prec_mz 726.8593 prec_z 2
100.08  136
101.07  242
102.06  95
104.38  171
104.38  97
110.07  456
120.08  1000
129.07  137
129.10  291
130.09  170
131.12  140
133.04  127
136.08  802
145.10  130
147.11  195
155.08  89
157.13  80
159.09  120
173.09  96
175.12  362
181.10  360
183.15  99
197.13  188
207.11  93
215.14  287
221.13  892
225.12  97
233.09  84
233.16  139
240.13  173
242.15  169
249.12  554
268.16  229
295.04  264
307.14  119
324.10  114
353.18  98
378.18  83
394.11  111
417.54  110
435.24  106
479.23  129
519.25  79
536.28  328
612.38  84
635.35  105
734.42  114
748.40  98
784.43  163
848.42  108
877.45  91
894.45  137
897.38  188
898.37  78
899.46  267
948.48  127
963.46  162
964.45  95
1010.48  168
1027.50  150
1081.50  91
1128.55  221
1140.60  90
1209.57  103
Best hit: TFLQDGDQIIM(ox)R
Conf.: highly likely
Alternatives: none
Calculated monoisotopic mass: 1451.7079 Da | Share of listed intensity explained: 30% | Order taken from the database: T1-F2, L3-Q4, G6-I9, I10-M11
Peak annotations:
101.07 Imm-Q
120.08 Imm-F
175.12 y1
221.13 a2
249.12 b2
435.24 y3
612.38 y5-CH4SO
784.43 y7-CH4SO
848.42 y7
963.46 y8
1140.60 y10-CH4SO
Likely interfering peptide: YC(cam)SFC(cam)VVPYTR, charge 2, m/z 726.32; its peaks: b2 324.10, y4 536.28, y5 635.35, y6 734.42, y7 894.45, y9 1128.55

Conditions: Organism of origin: Bordetella bronchiseptica. Recorded for this sample: material: cells; medium: Stainer-Scholte medium. The protease used was trypsin. Acquisition was done on Q Exactive.